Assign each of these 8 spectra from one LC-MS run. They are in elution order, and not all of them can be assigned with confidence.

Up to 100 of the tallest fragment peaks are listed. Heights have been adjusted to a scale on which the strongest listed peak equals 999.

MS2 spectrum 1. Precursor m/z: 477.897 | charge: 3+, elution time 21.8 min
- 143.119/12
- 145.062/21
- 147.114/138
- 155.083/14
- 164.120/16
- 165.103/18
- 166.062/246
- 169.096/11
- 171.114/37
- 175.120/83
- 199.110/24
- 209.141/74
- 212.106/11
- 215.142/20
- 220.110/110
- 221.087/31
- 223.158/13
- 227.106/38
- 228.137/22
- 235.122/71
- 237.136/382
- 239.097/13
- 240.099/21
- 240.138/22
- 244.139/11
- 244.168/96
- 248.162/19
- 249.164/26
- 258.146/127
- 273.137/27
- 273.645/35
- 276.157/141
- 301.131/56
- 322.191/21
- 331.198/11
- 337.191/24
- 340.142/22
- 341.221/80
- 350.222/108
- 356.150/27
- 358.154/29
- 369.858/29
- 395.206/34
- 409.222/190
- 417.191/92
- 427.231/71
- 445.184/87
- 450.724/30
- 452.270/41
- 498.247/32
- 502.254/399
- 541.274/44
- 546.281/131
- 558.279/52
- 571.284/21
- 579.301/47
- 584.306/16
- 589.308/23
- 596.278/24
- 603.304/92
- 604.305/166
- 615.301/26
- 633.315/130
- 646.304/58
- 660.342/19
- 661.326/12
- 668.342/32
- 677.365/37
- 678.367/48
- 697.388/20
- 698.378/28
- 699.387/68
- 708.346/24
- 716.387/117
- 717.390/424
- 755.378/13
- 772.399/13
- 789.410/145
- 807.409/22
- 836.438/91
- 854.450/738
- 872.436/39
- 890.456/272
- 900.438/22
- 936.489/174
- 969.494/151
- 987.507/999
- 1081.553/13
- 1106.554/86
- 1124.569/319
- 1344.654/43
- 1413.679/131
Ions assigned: b(2) (145.06), y(1) (175.12), y(4)++ (273.65), y(2) (322.19), int(GYH) (358.15), y(6)++ (395.21), y(3) (409.22), a(4) (417.19), b(4) (445.18), y(4) (546.28), y(5)-H2O (615.30), y(5) (633.32), y(6) (789.41), y(7)-H2O (872.44), y(7) (890.46), y(8)-H2O (969.49), y(8) (987.51), y(9)-H2O (1106.55), y(9) (1124.57), y(11) (1344.65)
What it could be:
- SGYHPTK[Formyl]SHSFR	90%
Mods: formylation on K7
Chemical formula: C63H90N20O19
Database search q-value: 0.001
Species: Homo sapiens
Order taken from the database: none

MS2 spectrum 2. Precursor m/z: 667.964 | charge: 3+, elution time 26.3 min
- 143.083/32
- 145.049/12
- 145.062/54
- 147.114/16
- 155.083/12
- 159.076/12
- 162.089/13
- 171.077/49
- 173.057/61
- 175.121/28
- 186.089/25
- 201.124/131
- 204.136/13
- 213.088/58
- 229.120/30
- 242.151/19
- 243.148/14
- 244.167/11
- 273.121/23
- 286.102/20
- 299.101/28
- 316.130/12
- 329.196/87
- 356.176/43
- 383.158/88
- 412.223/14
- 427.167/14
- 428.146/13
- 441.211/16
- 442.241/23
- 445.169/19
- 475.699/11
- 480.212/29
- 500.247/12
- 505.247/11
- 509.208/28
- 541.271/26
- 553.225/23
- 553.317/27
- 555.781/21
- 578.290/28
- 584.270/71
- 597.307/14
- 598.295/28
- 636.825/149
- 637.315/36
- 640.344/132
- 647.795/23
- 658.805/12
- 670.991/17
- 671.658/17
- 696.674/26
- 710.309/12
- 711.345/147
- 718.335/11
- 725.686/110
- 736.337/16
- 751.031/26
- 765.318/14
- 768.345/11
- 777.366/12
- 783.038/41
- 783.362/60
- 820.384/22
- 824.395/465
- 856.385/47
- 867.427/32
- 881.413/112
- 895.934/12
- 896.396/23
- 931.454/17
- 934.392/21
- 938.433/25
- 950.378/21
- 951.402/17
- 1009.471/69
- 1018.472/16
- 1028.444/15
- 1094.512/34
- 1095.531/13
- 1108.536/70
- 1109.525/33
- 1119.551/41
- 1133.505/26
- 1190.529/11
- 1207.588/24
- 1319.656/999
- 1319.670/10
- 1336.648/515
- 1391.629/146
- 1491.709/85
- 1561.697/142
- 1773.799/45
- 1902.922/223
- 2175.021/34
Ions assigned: y(1) (175.12), a(2) (201.12), b(2) (229.12), y(3) (329.20), y(7)++ (356.18), int(PDP[Oxidation]G) (383.16), y(9)++ (441.21), int(PDP[Oxidation]GP) (480.21), y(10)++ (505.25), y(5) (541.27), int(P[Oxidation]GPP[Oxidation]GD) (553.23), y(6) (598.30), y(13)++ (647.80), y(7) (711.35), y(8) (824.40), y(9) (881.41), y(10) (1009.47), y(14) (1391.63), y(16) (1561.70), y(18) (1773.80)
What it could be:
- DIPDP[Oxidation]GPP[Oxidation]GDQGP[Oxidation]P[Oxidation]GPDGPR	70%

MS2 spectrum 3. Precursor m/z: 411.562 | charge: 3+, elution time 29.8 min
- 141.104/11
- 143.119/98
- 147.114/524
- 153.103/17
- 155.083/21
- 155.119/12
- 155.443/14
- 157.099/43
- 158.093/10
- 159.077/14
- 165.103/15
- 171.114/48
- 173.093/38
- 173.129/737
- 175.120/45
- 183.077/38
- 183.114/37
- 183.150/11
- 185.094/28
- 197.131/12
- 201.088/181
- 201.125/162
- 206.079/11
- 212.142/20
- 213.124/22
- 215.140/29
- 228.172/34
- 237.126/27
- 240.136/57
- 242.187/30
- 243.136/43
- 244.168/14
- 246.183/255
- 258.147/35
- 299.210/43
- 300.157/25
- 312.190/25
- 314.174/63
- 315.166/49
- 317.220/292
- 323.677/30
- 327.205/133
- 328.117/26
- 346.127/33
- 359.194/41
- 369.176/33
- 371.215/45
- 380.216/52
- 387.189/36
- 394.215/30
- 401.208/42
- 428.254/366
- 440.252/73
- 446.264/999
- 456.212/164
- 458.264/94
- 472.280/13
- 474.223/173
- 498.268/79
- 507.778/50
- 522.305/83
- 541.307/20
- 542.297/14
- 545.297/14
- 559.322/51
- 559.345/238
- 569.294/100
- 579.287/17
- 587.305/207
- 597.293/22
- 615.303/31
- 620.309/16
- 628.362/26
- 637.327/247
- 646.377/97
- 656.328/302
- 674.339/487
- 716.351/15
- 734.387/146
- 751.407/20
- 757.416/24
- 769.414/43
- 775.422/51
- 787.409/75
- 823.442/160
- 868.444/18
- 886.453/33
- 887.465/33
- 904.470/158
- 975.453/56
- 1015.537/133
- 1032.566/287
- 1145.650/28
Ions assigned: no ion series assigned
What it could be: none found

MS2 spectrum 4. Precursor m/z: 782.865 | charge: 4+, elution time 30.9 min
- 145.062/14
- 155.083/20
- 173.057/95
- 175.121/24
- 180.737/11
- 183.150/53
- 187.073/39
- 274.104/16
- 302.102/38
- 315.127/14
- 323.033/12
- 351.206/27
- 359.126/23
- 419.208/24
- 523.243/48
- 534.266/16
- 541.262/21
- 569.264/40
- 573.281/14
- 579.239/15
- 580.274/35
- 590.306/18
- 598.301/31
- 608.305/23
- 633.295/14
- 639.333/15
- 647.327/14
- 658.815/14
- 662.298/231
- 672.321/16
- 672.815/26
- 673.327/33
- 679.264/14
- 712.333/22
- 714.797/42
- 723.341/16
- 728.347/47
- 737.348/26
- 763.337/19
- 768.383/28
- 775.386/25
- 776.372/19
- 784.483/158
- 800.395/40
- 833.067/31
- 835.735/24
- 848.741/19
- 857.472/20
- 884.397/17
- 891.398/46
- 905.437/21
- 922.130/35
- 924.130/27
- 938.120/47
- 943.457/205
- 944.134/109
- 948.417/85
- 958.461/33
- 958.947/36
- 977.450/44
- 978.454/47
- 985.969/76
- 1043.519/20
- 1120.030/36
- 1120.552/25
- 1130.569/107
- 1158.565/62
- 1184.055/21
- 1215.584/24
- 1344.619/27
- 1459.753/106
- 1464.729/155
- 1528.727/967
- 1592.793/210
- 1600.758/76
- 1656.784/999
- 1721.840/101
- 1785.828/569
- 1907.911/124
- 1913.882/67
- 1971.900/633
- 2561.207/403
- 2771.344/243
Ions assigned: a(2) (145.06), int(GP) (155.08), b(2) (173.06), y(1) (175.12), int(EG) (187.07), a(3) (274.10), b(3) (302.10), b(4) (359.13), b(11)++ (523.24), b(6) (569.26), int(PIGHQG) (590.31), b(13)++ (608.31), b(14)++ (672.32), b(15)-NH3++ (728.35), b(8) (763.34), y(16)++ (800.40), y(18)-H2O++ (884.40), b(9) (891.40), y(28)+++ (924.13), b(10) (948.42), y(20)-NH3++ (977.45), y(20)++ (985.97), y(12)-H3PO4 (1120.55), a(12) (1130.57), b(12) (1158.57), b(13) (1215.58), y(15) (1528.73), b(17) (1600.76), y(17) (1656.78), y(18) (1785.83), y(19) (1913.88)
What it could be:
- GDEGPIGHQGPIGQEGAPGRPGS[Phospho]P[Oxidation]GLPGMPGR	15%
- GDEGPIGHQGPIGQEGAPGRP[Oxidation]GS[Phospho]PGLPGMPGR	15%
- GDEGPIGHQGPIGQEGAPGRPGS[Phospho]PGLP[Oxidation]GMPGR	10%
- GDEGPIGHQGPIGQEGAPGRPGS[Phospho]PGLPGMP[Oxidation]GR	10%
Too few site-determining ions to place the modification firmly.

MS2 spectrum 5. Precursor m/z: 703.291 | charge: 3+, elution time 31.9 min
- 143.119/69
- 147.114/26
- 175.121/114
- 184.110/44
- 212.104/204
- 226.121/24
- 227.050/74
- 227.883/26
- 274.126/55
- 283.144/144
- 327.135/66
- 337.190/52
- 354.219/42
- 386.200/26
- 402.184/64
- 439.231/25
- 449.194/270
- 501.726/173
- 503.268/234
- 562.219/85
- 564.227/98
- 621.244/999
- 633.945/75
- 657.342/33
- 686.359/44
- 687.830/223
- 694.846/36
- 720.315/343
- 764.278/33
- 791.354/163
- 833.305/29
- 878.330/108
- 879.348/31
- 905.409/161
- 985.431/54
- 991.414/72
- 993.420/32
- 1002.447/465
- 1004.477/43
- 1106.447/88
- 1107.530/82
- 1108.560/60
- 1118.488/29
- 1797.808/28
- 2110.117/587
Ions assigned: y(1) (175.12), int(PN-CO) (184.11), int(PN) (212.10), b(2) (274.13), int(PNA) (283.14), int(DPN) (327.14), b(3) (402.18), int(PNAVG) (439.23), y(3) (449.19), y(9)++ (501.73), b(4) (562.22), y(4) (564.23), y(5) (621.24), y(6) (720.32), b(6) (764.28), y(7) (791.35), b(7) (878.33), y(8) (905.41), y(9)-NH3 (985.43), b(8) (991.41), y(9) (1002.45), b(9) (1106.45)
What it could be:
- LC[Carbamidomethyl]QC[Carbamidomethyl]SDNIDPNAVGN[Deamidated]C[Carbamidomethyl]NR	95%
Mods: carbamidomethylation on C2, carbamidomethylation on C4, deamidation on N15 and carbamidomethylation on C16
Chemical formula: C80H130N28O33S3
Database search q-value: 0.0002
Species: Homo sapiens
Order taken from the database: L1-C2, S5-D6, C16-N17

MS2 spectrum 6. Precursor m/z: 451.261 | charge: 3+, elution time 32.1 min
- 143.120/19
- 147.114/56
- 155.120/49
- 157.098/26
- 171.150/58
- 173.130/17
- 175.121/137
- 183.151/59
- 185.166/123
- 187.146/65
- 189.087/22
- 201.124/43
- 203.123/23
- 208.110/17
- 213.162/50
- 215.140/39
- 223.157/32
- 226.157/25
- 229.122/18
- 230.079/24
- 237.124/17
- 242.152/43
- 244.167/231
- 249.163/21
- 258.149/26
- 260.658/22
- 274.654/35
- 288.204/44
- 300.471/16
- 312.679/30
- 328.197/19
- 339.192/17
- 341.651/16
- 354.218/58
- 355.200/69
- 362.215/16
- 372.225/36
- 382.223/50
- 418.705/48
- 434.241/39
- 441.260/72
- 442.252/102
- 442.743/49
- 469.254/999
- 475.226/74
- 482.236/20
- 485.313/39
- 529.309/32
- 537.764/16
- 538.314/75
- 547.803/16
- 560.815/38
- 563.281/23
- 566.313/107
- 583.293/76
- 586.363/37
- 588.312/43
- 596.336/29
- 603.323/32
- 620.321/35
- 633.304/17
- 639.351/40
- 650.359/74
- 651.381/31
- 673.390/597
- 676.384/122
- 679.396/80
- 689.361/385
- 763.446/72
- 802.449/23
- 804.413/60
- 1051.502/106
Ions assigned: y(1) (147.11), int(IS-CO) (173.13), int(TI-CO) (187.15), int(ST) (189.09), int(IS) (201.12), int(TI) (215.14), y(2)-H2O (226.16), int(IQ) (242.15), y(2) (244.17), b(5)-H2O++ (274.65), y(6)-H2O++ (328.20), y(3)-H2O (354.22), y(3)-NH3 (355.20), y(3) (372.23), b(3) (382.22), b(8)++ (434.24), a(4) (441.26), b(4) (469.25), y(4) (485.31), a(5) (538.31), y(11)-H2O++ (560.82), b(5) (566.31), y(5) (586.36), y(6) (673.39), b(6) (679.40)
What it could be:
- [Carbamidomethyl]-RPASPISTIQPK	70%

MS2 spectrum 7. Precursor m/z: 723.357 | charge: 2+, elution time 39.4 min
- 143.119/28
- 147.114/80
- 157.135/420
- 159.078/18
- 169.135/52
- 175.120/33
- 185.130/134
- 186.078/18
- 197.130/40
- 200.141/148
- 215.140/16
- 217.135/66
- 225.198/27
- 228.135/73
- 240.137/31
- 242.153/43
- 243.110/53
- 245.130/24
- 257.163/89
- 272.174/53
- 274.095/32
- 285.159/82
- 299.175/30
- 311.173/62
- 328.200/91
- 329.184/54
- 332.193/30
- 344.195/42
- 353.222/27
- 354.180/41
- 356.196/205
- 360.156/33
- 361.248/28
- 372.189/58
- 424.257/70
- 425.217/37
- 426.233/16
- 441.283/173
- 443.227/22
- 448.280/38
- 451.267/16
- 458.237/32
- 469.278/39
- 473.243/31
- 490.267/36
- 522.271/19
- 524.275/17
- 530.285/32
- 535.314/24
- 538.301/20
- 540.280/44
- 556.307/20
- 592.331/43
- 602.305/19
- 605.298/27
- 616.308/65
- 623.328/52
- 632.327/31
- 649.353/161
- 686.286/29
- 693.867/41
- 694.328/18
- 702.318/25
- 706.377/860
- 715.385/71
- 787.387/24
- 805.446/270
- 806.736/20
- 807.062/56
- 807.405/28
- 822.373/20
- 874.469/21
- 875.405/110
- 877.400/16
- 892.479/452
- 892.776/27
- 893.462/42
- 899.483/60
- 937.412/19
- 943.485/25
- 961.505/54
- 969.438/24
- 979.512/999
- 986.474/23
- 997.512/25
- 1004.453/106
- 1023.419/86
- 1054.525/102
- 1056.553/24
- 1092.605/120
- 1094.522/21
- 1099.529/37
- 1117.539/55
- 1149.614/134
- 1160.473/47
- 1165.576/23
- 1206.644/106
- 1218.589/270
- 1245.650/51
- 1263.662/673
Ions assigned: y(1) (175.12), a(2) (200.14), b(2) (228.14), y(2) (272.17), b(3)-H2O (311.17), b(3) (329.18), b(4)-H2O (424.26), y(4) (458.24), y(6) (616.31), y(7) (715.39), y(8) (875.41), y(9) (1004.45), y(10)-H2O (1099.53), y(10) (1117.54), y(11) (1218.59)
What it could be:
- [Carbamidomethyl]-AVTLEC[Carbamidomethyl]VSAGEPR	35%

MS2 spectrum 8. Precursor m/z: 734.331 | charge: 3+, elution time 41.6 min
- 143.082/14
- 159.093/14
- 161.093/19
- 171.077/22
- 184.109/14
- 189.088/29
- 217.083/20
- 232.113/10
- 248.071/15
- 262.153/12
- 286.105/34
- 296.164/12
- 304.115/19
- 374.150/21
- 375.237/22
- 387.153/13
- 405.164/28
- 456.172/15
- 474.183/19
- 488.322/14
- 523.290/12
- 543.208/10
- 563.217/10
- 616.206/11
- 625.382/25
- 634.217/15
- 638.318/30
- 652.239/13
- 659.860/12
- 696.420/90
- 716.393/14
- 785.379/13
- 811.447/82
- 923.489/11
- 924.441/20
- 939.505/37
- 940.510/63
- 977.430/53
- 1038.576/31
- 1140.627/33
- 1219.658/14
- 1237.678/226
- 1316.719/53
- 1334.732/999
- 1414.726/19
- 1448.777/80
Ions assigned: imm(W) (159.09), b(8) (924.44), y(8) (977.43)
What it could be:
- HSVC[Carbamidomethyl]INGK[Formyl]WNPEVDC[Carbamidomethyl]TEK	25%
- HSVC[Carbamidomethyl]INGKWNPEVDC[Carbamidomethyl]TEK[Formyl]	10%
Too few site-determining ions to place the modification firmly.

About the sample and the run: Sample origin: Homo sapiens. FFPE kidney sections; glomeruli laser-microdissected, heat-extracted in Tris/zwittergent, reduced (TCEP), alkylated, trypsin/LysC digested; nanoLC C18 80-min gradient, DDA on Orbitrap Exploris 480 or Q Exactive HF. Conditions of this sample: material: laser-microdissected glomeruli (FFPE kidney biopsy); clinical group: C3 glomerulonephritis. Enzyme used for proteolysis: trypsin.